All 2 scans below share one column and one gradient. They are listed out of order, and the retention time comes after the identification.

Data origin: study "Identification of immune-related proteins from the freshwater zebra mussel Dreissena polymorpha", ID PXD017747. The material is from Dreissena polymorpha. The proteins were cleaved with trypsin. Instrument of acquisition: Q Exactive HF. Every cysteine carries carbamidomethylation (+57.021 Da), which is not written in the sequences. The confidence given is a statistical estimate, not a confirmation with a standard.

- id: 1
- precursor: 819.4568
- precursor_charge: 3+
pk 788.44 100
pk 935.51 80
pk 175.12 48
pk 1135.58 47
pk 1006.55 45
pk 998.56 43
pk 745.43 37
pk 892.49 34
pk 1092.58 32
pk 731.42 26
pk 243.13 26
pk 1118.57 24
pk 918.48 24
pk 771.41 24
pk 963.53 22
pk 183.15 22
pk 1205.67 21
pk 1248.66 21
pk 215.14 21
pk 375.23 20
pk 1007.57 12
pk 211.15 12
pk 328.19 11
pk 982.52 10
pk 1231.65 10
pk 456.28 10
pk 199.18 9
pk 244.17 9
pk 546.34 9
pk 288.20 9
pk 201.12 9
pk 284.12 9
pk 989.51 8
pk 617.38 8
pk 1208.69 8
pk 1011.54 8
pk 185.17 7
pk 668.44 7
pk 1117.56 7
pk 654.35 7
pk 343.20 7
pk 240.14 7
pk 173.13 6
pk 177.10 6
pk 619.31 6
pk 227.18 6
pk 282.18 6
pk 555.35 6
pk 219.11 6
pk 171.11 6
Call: VKDVILESNPLLEAFGNAK(+43.01)TVR (0.90)
Assigned peaks: {"173.13": "int. TV-CO", "175.12": "y_1", "199.18": "int. IL-CO", "201.12": "int. TV", "211.15": "b_2-NH3", "215.14": "int. LE-CO", "219.11": "int. AF", "227.18": "int. IL", "243.13": "int. LE", "328.19": "int. DVI", "343.20": "b_3", "375.23": "y_3", "456.28": "int. KDVI", "546.34": "y_4", "555.35": "b_5", "617.38": "y_5", "668.44": "b_6", "731.42": "y_6", "771.41": "y_7-NH3", "788.44": "y_7", "918.48": "y_8-NH3", "935.51": "y_8", "989.51": "y_9-NH3", "998.56": "b_9", "1006.55": "y_9", "1117.56": "y_10-H2O", "1118.57": "y_10-NH3", "1135.58": "y_10", "1208.69": "b_11", "1231.65": "y_11-NH3", "1248.66": "y_11"}
RT (min): 79.4

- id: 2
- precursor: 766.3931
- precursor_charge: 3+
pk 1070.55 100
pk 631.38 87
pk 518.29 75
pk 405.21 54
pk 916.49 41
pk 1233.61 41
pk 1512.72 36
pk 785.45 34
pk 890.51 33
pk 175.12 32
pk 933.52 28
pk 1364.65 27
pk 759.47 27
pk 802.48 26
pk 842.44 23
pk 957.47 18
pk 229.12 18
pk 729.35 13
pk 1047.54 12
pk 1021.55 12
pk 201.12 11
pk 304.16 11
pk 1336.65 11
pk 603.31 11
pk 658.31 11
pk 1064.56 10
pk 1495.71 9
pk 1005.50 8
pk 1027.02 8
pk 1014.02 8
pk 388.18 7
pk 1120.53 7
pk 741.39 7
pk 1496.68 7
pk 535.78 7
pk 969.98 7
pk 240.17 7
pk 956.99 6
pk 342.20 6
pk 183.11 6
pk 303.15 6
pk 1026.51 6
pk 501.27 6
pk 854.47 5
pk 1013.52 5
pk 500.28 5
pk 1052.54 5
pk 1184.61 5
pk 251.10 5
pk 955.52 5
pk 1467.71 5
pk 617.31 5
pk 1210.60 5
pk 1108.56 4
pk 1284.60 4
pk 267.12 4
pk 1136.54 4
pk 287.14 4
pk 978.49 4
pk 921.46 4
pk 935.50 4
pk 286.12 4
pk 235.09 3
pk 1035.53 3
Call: LDLAGRDLTDYMMK(+43.01)ILTER (0.90)
Assigned peaks: {"175.12": "y_1", "201.12": "a_2", "229.12": "b_2", "287.14": "y_2-NH3", "303.15": "int. MK(+43.01)", "304.16": "y_2", "342.20": "b_3", "388.18": "y_3-NH3", "405.21": "y_3", "500.28": "y_4-H2O", "501.27": "y_4-NH3", "518.29": "y_4", "535.78": "b_10++", "617.31": "b_11++", "631.38": "y_5", "741.39": "b_7", "785.45": "y_6-NH3", "802.48": "y_6", "854.47": "b_8", "916.49": "y_7-NH3", "933.52": "y_7", "955.52": "b_9", "969.98": "y_16-NH3++", "978.49": "y_16++", "1026.51": "y_17-NH3++", "1047.54": "y_8-NH3", "1052.54": "b_10-H2O", "1064.56": "y_8", "1070.55": "b_10", "1210.60": "y_9-NH3", "1233.61": "b_11", "1336.65": "a_12", "1364.65": "b_12", "1495.71": "b_13"}
RT (min): 87.9